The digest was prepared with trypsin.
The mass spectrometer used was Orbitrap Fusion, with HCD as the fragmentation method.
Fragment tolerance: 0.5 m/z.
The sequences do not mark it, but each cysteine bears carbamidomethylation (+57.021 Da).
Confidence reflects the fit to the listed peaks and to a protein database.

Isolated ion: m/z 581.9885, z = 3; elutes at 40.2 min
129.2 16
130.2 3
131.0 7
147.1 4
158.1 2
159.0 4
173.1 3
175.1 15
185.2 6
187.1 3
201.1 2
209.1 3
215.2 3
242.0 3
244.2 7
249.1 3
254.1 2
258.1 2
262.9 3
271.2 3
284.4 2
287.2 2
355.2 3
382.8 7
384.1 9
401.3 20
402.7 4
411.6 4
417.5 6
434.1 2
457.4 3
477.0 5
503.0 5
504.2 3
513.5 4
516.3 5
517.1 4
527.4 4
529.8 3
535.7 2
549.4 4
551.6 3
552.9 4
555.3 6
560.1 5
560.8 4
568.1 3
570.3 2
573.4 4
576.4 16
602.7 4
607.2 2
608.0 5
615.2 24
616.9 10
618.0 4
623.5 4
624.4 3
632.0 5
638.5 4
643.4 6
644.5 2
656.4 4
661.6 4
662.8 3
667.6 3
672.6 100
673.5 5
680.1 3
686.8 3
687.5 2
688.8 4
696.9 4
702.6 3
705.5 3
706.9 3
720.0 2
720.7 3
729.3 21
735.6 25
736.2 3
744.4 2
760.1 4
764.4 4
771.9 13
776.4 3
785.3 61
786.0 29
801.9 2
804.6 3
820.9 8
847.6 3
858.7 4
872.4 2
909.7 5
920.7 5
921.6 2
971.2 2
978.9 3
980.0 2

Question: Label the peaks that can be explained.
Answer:
| m/z | ion |
|---|---|
| 175.1 | y1+ +R |
| 401.3 | y3+ +LI |
| 516.3 | y4+ +D |
| 159.0 | b2+ +SA |
| 258.1 | b3+ +V |
| 615.2 | b11++ |
| 672.6 | b12++ +D |
| 729.3 | b13++ +L |
| 785.3 | b14++ +I |
| 384.1 | b7++ or y3-NH3+ |
| 576.4 | precursor-H2O+++ |

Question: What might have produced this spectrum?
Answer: SAVVRPRPSYDDLIR (99%)